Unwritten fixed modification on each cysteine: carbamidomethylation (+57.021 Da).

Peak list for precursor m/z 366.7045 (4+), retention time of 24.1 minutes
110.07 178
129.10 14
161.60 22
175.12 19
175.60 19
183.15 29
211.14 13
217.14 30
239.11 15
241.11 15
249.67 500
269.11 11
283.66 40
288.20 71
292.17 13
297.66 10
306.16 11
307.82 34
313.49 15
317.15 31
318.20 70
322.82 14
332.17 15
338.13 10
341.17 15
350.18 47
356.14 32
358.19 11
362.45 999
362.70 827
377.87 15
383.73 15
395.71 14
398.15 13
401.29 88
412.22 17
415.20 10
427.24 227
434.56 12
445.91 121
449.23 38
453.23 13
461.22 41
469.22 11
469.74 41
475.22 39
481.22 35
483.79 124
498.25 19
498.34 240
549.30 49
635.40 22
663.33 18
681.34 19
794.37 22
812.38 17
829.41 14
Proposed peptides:
1) KTHMISMHPIIR (prob. 0.99)
Mods: none; Formula: C64H110N20O15S2; Theoretical neutral mass: 1462.7901 Da; Precursor mass error: -0.8 ppm; Share of listed intensity explained: 87%; Observed mass: 1462.789 Da
Labelled peaks:
175.12  y1
288.20  y2
401.29  y3
498.34  y4
249.67  y4²⁺
635.40  y5
318.20  y5²⁺
383.73  y6²⁺
427.24  y7²⁺
549.30  y9²⁺
412.22  y10³⁺
445.91  y11³⁺
498.25  b4
829.41  b7
415.20  b7²⁺
322.82  b8³⁺
350.18  b3-NH3
175.60  b3-NH3²⁺
481.22  b4-NH3
241.11  b4-NH3²⁺
297.66  b5-NH3²⁺
681.34  b6-NH3
341.17  b6-NH3²⁺
812.38  b7-NH3
475.22  b8-NH3²⁺
362.45  precursor-NH3⁴⁺
183.15  internal PI-CO
211.14  internal PI
239.11  internal TH
269.11  internal HM
338.13  internal SMH-H2O
356.14  internal SMH
469.22  internal HMIS
110.07  H immonium
362.70  precursor-NH3⁴⁺ isotope

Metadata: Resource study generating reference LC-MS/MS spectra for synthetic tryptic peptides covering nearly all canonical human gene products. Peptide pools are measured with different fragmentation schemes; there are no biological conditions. Ion dissociation was performed by HCD. Origin: chemical peptide synthesis.